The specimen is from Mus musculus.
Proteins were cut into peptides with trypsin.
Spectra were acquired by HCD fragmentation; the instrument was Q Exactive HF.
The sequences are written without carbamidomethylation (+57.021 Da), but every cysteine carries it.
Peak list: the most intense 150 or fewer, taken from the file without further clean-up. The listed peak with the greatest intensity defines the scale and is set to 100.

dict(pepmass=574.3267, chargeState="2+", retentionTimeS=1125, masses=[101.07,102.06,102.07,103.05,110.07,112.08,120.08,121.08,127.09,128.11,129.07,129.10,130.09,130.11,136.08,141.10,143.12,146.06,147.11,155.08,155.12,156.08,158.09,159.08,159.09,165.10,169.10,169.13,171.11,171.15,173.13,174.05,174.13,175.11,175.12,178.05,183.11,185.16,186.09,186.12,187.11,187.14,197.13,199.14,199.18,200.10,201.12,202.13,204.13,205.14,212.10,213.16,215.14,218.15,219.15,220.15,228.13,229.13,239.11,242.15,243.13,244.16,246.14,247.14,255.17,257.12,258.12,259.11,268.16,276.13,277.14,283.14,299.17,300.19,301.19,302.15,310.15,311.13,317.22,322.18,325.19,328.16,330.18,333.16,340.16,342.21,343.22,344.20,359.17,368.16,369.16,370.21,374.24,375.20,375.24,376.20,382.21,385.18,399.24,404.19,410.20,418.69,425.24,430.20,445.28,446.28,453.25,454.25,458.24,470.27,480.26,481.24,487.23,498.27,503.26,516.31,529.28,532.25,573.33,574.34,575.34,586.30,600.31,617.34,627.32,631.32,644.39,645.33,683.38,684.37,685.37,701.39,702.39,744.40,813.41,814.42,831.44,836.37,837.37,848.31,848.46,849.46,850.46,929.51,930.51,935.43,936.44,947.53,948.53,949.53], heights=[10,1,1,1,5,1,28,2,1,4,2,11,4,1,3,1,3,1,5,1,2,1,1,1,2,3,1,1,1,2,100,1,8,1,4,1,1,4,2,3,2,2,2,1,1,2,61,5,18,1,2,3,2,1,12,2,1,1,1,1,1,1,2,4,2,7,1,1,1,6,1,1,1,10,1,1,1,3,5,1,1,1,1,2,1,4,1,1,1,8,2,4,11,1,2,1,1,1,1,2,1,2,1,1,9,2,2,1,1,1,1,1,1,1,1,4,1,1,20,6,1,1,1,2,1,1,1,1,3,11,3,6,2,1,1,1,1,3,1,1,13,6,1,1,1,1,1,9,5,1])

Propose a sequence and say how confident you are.
TVVFQGAAGIGK
Match confidence: confident, 99%

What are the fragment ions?
| m/z | ion |
|---|---|
| 101.07 | imm. Q |
| 102.07 | imm. Q M+1 |
| 120.08 | imm. F |
| 121.08 | imm. F M+1 |
| 129.07 | internal GA |
| 129.10 | y(1)-H2O |
| 130.09 | y(1)-NH3 |
| 130.11 | y(1)-H2O M+1 |
| 143.12 | internal GI-CO |
| 147.11 | y(1) |
| 158.09 | internal QG-CO |
| 171.11 | internal GI |
| 171.15 | internal VV-CO |
| 173.13 | a(2) |
| 174.13 | a(2) M+1 |
| 183.11 | b(2)-H2O |
| 186.09 | internal QG |
| 186.12 | y(2)-H2O |
| 187.11 | y(2)-NH3 |
| 199.14 | internal VV |
| 200.10 | internal GAA |
| 201.12 | b(2) |
| 202.13 | b(2) M+1 |
| 204.13 | y(2) |
| 205.14 | y(2) M+1 |
| 219.15 | internal VF-CO |
| 220.15 | internal VF-CO M+1 |
| 228.13 | internal GIG |
| 242.15 | internal AGI |
| 247.14 | internal VF |
| 257.12 | internal QGA |
| 276.13 | internal FQ |
| 277.14 | internal FQ M+1 |
| 299.17 | internal AGIG |
| 300.19 | b(3) |
| 301.19 | b(3) M+1 |
| 317.22 | y(3) |
| 328.16 | internal QGAA |
| 333.16 | internal FQG |
| 374.24 | y(4) |
| 375.20 | internal VFQ |
| 375.24 | y(4) M+1 |
| 404.19 | internal FQGA |
| 445.28 | y(5) |
| 446.28 | y(5) M+1 |
| 516.31 | y(6) |
| 684.37 | y(8)-NH3 |
| 685.37 | y(8)-NH3 M+1 |
| 701.39 | y(8) |
| 831.44 | b(9) |
| 848.46 | y(9) |
| 849.46 | y(9) M+1 |
| 850.46 | y(9) M+2 |
| 947.53 | y(10) |
| 948.53 | y(10) M+1 |

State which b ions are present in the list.
b2, b3 and b9.

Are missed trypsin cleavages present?
None were missed.